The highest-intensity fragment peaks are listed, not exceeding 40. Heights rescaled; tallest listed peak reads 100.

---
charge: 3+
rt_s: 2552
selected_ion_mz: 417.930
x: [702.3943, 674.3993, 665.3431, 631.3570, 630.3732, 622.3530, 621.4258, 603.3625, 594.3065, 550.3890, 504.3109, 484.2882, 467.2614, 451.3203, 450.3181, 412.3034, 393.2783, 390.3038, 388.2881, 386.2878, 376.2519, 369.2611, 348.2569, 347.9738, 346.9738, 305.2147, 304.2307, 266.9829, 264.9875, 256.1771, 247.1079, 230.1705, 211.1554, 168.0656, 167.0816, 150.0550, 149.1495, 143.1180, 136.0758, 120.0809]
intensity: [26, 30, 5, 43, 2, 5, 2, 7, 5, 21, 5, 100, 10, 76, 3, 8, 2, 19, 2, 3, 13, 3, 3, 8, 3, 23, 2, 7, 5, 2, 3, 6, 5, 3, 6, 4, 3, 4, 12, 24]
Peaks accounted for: [(120.08, "b2-NH3++"), (256.18, "b2+"), (305.21, "cleaved tag"), (369.26, "b3+"), (451.32, "y1+"), (467.26, "b4-NH3+"), (484.29, "b4+"), (550.39, "y2+"), (603.36, "a5+"), (621.43, "y3+"), (631.36, "b5+"), (674.40, "a6+"), (702.39, "b6+")]
Ranked matches: {"RVIDFAVK[TMTpro]": "99%"}
Mods: a TMTpro tag on K8
Elemental formula: C52[13C]7H99N13[15N]2O14
Explained intensity: 72%
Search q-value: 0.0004

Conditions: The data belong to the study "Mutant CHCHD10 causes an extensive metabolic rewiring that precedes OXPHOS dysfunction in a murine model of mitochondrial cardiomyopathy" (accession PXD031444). Sample from Mus musculus. Recorded for this sample: material: heart. Protease used: trypsin. The instrument was Orbitrap Fusion Lumos, and the fragmentation method was HCD.